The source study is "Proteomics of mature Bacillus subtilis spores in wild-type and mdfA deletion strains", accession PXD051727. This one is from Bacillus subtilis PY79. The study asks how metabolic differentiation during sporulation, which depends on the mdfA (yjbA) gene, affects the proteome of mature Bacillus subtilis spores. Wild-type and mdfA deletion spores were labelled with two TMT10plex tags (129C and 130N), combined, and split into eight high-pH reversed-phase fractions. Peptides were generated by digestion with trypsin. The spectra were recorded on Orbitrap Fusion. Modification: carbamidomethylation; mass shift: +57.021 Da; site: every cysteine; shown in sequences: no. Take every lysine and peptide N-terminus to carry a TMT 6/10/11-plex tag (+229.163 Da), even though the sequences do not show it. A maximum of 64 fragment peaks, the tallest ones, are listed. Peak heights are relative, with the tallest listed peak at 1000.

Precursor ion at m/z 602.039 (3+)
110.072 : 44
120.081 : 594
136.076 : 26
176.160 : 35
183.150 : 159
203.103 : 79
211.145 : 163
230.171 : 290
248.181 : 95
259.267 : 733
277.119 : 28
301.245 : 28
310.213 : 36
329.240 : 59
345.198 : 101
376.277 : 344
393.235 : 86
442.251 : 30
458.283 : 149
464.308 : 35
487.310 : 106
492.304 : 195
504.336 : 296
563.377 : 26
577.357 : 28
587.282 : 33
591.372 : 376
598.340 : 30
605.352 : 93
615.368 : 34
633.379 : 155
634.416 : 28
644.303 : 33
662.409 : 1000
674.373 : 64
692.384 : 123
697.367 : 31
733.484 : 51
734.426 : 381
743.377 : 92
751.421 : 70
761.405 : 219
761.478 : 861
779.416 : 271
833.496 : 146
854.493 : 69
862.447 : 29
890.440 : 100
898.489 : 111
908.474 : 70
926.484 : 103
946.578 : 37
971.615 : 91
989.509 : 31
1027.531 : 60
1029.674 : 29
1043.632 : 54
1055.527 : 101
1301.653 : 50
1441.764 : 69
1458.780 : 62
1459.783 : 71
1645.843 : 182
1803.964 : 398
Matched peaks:
* 376.277 = y1 +K
* 504.336 = y2 +Q
* 633.379 = y3 +E
* 734.426 = y4 +T
* 833.496 = y5 +V
* 946.578 = y6 +L
* 1043.632 = y7 +P
* 393.235 = b1 +Y
* 492.304 = b2 +V
* 591.372 = b3 +V
* 662.409 = b4 +A
* 761.478 = b5 +V
* 971.615 = b7 +PL
* 487.310 = y2-NH3
* 615.368 = y3-H2O
* 464.308 = a2
* 563.377 = a3
* 634.416 = a4
* 733.484 = a5
* 183.150 = internal-PL-CO
* 211.145 = internal-PL
* 310.213 = internal-VPL
* 136.076 = immonium Y
* 230.171 = tag ion
What it could be:
1. YVVAVPLVTEQK (99%)
PTMs: only the fixed ones
Formula: C79[13C]8H144N16[15N]2O22
Explained intensity: 52%
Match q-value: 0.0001
Protein match: Inosose isomerase (iolI, P42419)
Species: Bacillus subtilis